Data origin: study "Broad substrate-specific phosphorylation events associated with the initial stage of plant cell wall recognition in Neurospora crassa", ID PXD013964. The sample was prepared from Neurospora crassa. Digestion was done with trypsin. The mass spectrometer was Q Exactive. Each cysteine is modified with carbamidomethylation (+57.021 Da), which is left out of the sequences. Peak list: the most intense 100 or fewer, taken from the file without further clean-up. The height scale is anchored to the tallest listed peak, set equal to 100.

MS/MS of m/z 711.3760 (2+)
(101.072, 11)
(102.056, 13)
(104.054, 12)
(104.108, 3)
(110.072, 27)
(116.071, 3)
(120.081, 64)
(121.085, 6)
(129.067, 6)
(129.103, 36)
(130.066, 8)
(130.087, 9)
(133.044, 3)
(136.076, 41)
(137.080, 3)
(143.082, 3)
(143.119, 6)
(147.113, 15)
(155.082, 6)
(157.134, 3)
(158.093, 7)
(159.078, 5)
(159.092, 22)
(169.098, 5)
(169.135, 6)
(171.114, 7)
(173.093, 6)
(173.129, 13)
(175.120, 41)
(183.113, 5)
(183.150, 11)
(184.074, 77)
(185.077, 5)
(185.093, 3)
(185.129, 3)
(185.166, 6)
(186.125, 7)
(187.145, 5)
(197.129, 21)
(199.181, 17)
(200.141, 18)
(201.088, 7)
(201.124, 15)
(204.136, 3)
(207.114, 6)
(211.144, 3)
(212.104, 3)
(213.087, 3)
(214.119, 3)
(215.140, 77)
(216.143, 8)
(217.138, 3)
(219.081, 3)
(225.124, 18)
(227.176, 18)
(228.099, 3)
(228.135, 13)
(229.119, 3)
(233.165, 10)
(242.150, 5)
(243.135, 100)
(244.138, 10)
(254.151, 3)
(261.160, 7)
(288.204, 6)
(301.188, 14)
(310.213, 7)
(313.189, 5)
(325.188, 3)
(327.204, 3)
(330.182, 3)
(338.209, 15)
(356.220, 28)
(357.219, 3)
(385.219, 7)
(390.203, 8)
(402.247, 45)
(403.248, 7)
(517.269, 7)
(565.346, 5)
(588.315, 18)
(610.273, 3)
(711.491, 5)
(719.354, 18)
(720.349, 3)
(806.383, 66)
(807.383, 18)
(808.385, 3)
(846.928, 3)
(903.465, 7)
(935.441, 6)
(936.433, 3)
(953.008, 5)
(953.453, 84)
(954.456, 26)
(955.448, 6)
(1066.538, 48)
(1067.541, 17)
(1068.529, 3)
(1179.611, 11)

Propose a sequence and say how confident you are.
ELILFSMADNIR, probability 0.99

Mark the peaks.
[(243.135, "b2"), (953.453, "y8"), (215.140, "a2"), (806.383, "y7"), (120.081, "imm(F)"), (1066.538, "y9"), (402.247, "y3"), (175.120, "y1"), (356.220, "b3"), (954.456, "y8 M+1"), (225.124, "b2-H2O"), (807.383, "y7 M+1"), (719.354, "y6"), (227.176, "internal LI"), (588.315, "y5"), (200.141, "internal NI-CO"), (199.181, "internal LI-CO"), (1067.541, "y9 M+1"), (338.209, "b3-H2O"), (102.056, "a1"), (228.135, "internal NI"), (104.054, "imm(M)"), (1179.611, "y10"), (233.165, "internal LF-CO"), (244.138, "b2 M+1"), (216.143, "a2 M+1"), (261.160, "internal LF"), (517.269, "y4"), (158.093, "y1-NH3"), (385.219, "y3-NH3"), (403.248, "y3 M+1"), (935.441, "y8-H2O"), (121.085, "imm(F) M+1"), (288.204, "y2"), (808.385, "y7 M+2"), (219.081, "internal SM"), (936.433, "y8-NH3")]